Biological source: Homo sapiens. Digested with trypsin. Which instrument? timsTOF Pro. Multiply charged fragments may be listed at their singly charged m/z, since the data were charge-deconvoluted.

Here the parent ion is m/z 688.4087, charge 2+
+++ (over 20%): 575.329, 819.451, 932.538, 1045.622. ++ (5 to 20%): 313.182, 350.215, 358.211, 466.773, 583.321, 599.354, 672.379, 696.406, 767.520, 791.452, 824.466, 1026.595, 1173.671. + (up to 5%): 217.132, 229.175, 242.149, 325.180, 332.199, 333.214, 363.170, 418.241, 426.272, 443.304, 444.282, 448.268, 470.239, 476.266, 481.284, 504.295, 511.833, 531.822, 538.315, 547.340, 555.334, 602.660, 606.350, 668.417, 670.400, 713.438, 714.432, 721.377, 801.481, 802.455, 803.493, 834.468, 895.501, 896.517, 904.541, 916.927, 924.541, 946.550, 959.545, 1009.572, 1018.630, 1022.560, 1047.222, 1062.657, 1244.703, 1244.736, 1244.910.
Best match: none found
Precursor neutral mass: 1374.803 Da